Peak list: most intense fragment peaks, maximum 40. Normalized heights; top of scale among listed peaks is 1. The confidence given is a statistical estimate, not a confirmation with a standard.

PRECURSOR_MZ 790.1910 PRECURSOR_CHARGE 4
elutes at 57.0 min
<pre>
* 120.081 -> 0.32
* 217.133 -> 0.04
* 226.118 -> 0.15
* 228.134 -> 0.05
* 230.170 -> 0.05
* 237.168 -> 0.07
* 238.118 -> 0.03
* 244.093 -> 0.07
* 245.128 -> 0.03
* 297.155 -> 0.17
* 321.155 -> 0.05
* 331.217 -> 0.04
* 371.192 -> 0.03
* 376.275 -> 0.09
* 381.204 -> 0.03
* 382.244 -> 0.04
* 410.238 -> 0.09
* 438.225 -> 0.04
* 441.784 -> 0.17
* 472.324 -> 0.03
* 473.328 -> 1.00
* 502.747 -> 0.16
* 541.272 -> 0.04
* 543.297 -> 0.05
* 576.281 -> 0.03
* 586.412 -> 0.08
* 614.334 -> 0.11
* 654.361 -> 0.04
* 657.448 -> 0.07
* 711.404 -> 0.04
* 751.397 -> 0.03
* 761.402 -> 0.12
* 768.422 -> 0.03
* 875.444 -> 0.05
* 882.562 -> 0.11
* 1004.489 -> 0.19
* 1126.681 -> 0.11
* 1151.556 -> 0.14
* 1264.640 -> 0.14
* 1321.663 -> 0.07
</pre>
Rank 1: (+229.16)-TPDAFNEFIGPTTAINIPFPQAIPK(+229.16)
Chance of being right: 0.99
Lower-ranked matches: n/a
Elemental formula: C143[13C]8H231N31[15N]2O40
Theoretical neutral mass: 3156.7265 Da
Bonds covered: 15 of 24
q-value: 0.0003
Protein: Disulfide reductase (DQK91_21720, A0A6P1ZBR9)
Species: Oceanidesulfovibrio marinus
Residues whose order the peaks leave open: P2-D3, P11-I17, P18-F19, P20-Q21
Ion assignments: 473.328 -> y2, 120.081 -> imm F, 1004.489 -> b7, 297.155 -> int. PQA, 441.784 -> y6²⁺, 226.118 -> int. PQ, 1151.556 -> b8, 1264.640 -> b9, 761.402 -> b5, 614.334 -> b4, 1126.681 -> y8, 882.562 -> y6, 376.275 -> y1, 410.238 -> int. PQAI, 586.412 -> y3, 1321.663 -> b10, 244.093 -> int. NE, 657.448 -> y4, 237.168 -> y2²⁺, 875.444 -> b6, 228.134 -> int. IN, 230.170 -> cleaved tag, 543.297 -> b3, 654.361 -> int. PFPQAI, 331.217 -> b1, 217.133 -> int. PF-CO, 245.128 -> int. PF, 371.192 -> int. PTTA

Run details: Biological source: Oceanidesulfovibrio marinus. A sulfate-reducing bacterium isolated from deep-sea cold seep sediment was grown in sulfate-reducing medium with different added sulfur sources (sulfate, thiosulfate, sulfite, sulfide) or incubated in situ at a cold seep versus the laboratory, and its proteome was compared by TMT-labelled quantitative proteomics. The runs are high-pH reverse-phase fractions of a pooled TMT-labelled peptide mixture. Recorded for this sample: run type: fraction series; strain: CS1; material: cells. The protease here was trypsin. Instrument = Q Exactive Plus; fragmentation = HCD.